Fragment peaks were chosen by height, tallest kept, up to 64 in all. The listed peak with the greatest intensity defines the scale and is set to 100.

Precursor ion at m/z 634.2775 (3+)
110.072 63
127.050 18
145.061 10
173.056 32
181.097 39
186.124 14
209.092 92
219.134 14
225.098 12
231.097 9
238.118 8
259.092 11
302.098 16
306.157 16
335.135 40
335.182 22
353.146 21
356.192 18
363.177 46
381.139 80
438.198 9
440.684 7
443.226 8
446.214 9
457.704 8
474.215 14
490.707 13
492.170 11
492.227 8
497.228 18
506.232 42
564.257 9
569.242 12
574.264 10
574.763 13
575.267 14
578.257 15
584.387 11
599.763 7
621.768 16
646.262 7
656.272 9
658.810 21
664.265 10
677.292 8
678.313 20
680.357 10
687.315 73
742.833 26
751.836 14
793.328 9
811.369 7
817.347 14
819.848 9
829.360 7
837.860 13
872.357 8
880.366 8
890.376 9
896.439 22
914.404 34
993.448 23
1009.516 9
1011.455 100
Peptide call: EPGDQ[+0.9840]GPAHPPGADMSHSL
Chance of being right: 99%
Modifications: deamidation on Q5
Theoretical neutral mass: 1899.8057 Da
Matched intensity: 68%
Cleavages seen: 12 of 18
Organism: Homo sapiens
Residues whose order the peaks leave open: E1-P2, G3-D4, P7-A8, G12-D14, S18-L19
Ion assignments: imm(H) = 110.072, internal GD-CO = 145.061, internal GD = 173.056, b2-H2O = 209.092, y2 = 219.134, internal SH = 225.098, internal GDQ[+0.9840] = 302.098, internal PAH = 306.157, y3 = 356.192, internal GPAH = 363.177, b4-H2O = 381.139, internal PPGAD = 438.198, y4 = 443.226, y9^2 = 457.704, y10-H2O^2 = 497.228, y10^2 = 506.232, internal PPGADM = 569.242, y5 = 574.264, y11^2 = 574.763, y11^2+i = 575.267, y13^2 = 658.810, b7-H2O = 664.265, y14-H2O^2 = 678.313, y14^2 = 687.315, y15-H2O^2 = 742.833, y15^2 = 751.836, y8 = 817.347, y17^2 = 837.860, b9-H2O = 872.357, y9 = 914.404, y10-H2O = 993.448, y10 = 1011.455

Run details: Sample from Homo sapiens. Ion dissociation was performed by HCD.